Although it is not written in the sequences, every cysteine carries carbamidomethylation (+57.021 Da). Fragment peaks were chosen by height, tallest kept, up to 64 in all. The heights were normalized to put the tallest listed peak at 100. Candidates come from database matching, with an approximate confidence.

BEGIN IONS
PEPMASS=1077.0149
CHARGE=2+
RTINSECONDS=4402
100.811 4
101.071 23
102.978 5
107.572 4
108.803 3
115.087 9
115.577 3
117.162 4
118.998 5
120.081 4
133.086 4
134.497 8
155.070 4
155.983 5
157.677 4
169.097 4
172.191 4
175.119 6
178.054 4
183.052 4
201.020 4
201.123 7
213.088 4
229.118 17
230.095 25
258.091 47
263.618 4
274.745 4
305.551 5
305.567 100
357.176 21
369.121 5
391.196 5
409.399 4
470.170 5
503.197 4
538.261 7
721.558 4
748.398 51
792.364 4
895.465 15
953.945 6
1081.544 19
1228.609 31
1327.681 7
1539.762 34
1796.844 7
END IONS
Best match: VEQPCPDVFWFPIFSER (confident)
Molecular formula: C102H141N23O27S
Precursor error: +3.0 ppm
Bond coverage: 11 of 16
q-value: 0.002
Source protein: Procollagen-lysine,2-oxoglutarate 5-dioxygenase 2 (Plod2, Q9R0B9)
Protein positions: 558-574
Organism: Mus musculus
Precursor neutral mass: 2152.015 Da
Peptide ends: one end was not made by the enzyme
Fragment matches:
Q immonium	101.071
F immonium	120.081
y1	175.119
a2	201.123
PD internal	213.088
b2	229.118
PC-CO internal	230.095
PC internal	258.091
b3	357.176
y3	391.196
PCPD internal	470.170
y4	538.261
y6	748.398
PDVFWF internal	792.364
y7	895.465
y15-H2O^2+	953.945
y8	1081.544
y9	1228.609
y10	1327.681
y12	1539.762
y14	1796.844

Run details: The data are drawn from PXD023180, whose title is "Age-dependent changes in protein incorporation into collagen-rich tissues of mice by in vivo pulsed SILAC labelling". Taxonomy: Mus musculus. Experimental condition: treatment: pulsed SILAC heavy lysine diet. The protease here was trypsin. Fragmentation was carried out by HCD.